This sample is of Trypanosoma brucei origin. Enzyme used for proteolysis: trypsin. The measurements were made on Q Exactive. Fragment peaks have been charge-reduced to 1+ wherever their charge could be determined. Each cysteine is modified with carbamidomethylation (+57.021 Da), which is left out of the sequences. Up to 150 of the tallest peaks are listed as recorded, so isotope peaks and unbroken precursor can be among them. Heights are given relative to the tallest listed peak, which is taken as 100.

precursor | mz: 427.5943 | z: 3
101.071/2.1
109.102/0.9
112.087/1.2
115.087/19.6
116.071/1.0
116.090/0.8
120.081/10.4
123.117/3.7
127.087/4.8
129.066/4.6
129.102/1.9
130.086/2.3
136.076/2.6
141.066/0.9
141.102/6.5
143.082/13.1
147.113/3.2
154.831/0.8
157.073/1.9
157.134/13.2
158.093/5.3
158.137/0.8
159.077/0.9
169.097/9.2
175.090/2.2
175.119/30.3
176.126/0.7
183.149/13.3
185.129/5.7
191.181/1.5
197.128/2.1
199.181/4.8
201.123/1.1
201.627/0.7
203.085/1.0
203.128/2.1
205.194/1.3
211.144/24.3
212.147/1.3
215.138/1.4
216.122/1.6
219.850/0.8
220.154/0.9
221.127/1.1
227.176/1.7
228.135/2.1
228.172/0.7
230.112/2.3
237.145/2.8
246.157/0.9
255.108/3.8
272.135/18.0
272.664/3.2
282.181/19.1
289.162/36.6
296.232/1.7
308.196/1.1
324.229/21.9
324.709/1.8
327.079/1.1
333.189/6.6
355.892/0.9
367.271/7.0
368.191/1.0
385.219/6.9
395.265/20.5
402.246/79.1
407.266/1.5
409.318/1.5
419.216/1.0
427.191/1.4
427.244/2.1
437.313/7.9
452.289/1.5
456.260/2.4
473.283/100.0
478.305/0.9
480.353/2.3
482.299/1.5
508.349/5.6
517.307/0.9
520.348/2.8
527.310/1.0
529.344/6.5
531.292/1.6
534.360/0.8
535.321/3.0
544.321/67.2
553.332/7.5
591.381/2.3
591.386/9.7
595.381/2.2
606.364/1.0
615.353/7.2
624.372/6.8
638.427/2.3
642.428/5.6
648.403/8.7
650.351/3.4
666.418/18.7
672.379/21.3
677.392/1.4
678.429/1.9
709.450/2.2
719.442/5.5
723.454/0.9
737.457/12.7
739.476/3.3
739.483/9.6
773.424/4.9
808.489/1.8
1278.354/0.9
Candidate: APLILTGAAALNR
Reliability: secure, 99%
Molecular formula: C57H101N17O16 | Theoretical neutral mass: 1279.7612 Da | Mass error: -0.1 ppm | Explained intensity: 82% | Source protein: Acetyl-CoA carboxylase, putative (Tb08.10K10.720, Q57YR7) | Residues: 1697-1709 | Organism: Trypanosoma brucei | Neutral mass: 1279.761 Da | Order taken from the database: A1-P2
Identified fragments: internal-GA-CO = 101.071, imm R-NH3 = 112.087, internal-AA-CO = 115.087, internal-AA-CO 13C = 116.090, internal-GA = 129.066, internal-TG-H2O = 141.066, a2 = 141.102, internal-AA = 143.082, internal-AL-CO = 157.134, y1-NH3 = 158.093, internal-AL-CO 13C = 158.137, internal-TG = 159.077, b2 = 169.097, y1 = 175.119, internal-PL-CO = 183.149, internal-AL = 185.129, internal-LT-H2O = 197.128, internal-LI-CO = 199.181, y3(2+) = 201.627, internal-PL = 211.144, internal-PL 13C = 212.147, internal-LT = 215.138, internal-LI = 227.176, internal-LN = 228.135, internal-TGA = 230.112, y4(2+) = 237.145, y2-NH3 = 272.135, y5(2+) = 272.664, b3 = 282.181, y2 = 289.162, internal-PLI = 324.229, a4 = 367.271, y3-NH3 = 385.219, b4 = 395.265, y3 = 402.246, internal-PLIL = 437.313, y4-NH3 = 456.260, y4 = 473.283, a5 = 480.353, b5 = 508.349, y5 = 544.321, b6-H2O = 591.386, internal-PLILTG = 595.381, y6 = 615.353, a7 = 638.427, b7-H2O = 648.403, b7 = 666.418, y7 = 672.379, b8-H2O = 719.442, b8 = 737.457, y8 = 773.424, b9 = 808.489